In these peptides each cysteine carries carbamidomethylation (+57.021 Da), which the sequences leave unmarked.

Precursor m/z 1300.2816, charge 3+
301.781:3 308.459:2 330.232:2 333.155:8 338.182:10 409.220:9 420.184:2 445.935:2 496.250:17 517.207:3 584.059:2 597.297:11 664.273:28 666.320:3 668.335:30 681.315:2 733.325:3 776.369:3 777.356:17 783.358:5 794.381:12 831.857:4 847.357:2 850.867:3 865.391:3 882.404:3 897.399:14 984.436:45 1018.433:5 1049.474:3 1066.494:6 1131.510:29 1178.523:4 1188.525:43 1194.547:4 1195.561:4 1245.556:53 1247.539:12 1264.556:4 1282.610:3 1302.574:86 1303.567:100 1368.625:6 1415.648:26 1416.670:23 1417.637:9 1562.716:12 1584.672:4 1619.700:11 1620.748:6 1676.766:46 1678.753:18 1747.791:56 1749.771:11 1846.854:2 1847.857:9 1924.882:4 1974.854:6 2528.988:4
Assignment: QGFSNFLSGQQSSSEGGLLGAVAGGFLGGGFSNDATSAYR 99%
Mods: none; Theoretical neutral mass: 3897.8194 Da; Precursor error: +0.9 ppm; Share of listed intensity explained: 82%; Cleavages seen: 25 of 39; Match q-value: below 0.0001; Neutral mass: 3897.823 Da; Order not fixed by the main ion series: Q1-F3, N5-L7, S8-Q10, S14-E15, G16-L19, G20-A21, Y39-R40
Assigned peaks: 338.182 [y2], 409.220 [y3], 496.250 [y4], 597.297 [y5], 668.335 [y6], 783.358 [y7], 897.399 [y8], 984.436 [y9], 1131.510 [y10], 1188.525 [y11], 1245.556 [y12], 1302.574 [y13], 1415.648 [y14], 1562.716 [y15], 1676.766 [y17], 1747.791 [y18], 1846.854 [y19], 333.155 [b3], 420.184 [b4], 794.381 [b7], 1066.494 [b10], 1194.547 [b11], 1368.625 [b13], 1584.672 [b15], 1924.882 [b19], 865.391 [y18-H2O 2+], 517.207 [b5-NH3], 664.273 [b6-NH3], 776.369 [b7-H2O], 777.356 [b7-NH3], 1049.474 [b10-NH3], 1264.556 [b12-NH3], 1195.561 [b11 iso1], 1303.567 [y13 iso1]

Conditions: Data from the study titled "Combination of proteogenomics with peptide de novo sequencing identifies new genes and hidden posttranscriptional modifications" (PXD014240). Organism: Sordaria macrospora. Sample details: strain: R19027 (wild type); genotype: wild type; genome: PRJNA391581; material: mycelium; time: 7 days; medium: BMM liquid medium; method: trypsin digestion, pH 8. Protein cleavage by trypsin.